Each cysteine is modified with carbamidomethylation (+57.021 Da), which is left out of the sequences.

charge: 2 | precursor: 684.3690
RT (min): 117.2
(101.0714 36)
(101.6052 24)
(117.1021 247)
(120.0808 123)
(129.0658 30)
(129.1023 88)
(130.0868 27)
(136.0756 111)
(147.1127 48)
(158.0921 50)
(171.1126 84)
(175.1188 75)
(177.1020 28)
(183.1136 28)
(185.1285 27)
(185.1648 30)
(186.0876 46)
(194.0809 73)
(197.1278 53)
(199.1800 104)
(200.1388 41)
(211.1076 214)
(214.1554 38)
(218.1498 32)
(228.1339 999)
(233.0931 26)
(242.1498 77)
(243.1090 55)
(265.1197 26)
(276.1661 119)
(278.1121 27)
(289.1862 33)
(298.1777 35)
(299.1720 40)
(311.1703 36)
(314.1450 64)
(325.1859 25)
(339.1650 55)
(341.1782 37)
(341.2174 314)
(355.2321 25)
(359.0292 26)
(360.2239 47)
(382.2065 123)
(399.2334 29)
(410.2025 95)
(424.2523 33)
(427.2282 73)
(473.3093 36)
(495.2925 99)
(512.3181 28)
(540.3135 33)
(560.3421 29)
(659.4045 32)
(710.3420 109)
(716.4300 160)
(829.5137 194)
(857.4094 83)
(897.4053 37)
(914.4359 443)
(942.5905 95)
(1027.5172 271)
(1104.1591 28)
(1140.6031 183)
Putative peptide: VQLIGFGTFETR (confident)
Formula: C63H98N16O18; Calculated monoisotopic mass: 1366.7245 Da; Mass error: -0.8 ppm; Explained intensity: 53%; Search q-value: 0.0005; Residues the ladder does not order: V1-Q2, G7-E10
Peak labels:
(101.0714 36) Q immonium
(101.6052 24) ?
(117.1021 247) ?
(120.0808 123) F immonium
(129.0658 30) ?
(129.1023 88) ?
(130.0868 27) ?
(136.0756 111) ?
(147.1127 48) ?
(158.0921 50) y_1-NH3
(171.1126 84) ?
(175.1188 75) y_1
(177.1020 28) ?
(183.1136 28) ?
(185.1285 27) ?
(185.1648 30) ?
(186.0876 46) ?
(194.0809 73) ?
(197.1278 53) ?
(199.1800 104) ?
(200.1388 41) a_2
(211.1076 214) b_2-NH3
(214.1554 38) ?
(218.1498 32) ?
(228.1339 999) b_2
(233.0931 26) ?
(242.1498 77) ?
(243.1090 55) ?
(265.1197 26) ?
(276.1661 119) y_2
(278.1121 27) ?
(289.1862 33) ?
(298.1777 35) ?
(299.1720 40) ?
(311.1703 36) ?
(314.1450 64) ?
(325.1859 25) ?
(339.1650 55) ?
(341.1782 37) ?
(341.2174 314) b_3
(355.2321 25) QLI internal
(359.0292 26) ?
(360.2239 47) ?
(382.2065 123) ?
(399.2334 29) ?
(410.2025 95) ?
(424.2523 33) ?
(427.2282 73) ?
(473.3093 36) ?
(495.2925 99) ?
(512.3181 28) ?
(540.3135 33) ?
(560.3421 29) ?
(659.4045 32) ?
(710.3420 109) y_6
(716.4300 160) ?
(829.5137 194) ?
(857.4094 83) y_7
(897.4053 37) y_8-NH3
(914.4359 443) y_8
(942.5905 95) ?
(1027.5172 271) y_9
(1104.1591 28) ?
(1140.6031 183) y_10
Looks chimeric with: LGANAILGVSLAAAK/2 at m/z 684.91, with y_1 at 147.1127, b_2 at 171.1126, y_2 at 218.1498, b_3 at 242.1498, y_3 at 289.1862, y_4 at 360.2239, b_5 at 427.2282, y_5 at 473.3093, b_6 at 540.3135, y_6 at 560.3421, y_7 at 659.4045, y_8 at 716.4300, y_9 at 829.5137, y_10 at 942.5905

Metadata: Protease for the digest: trypsin. Instrument: Q Exactive (fragmentation by HCD).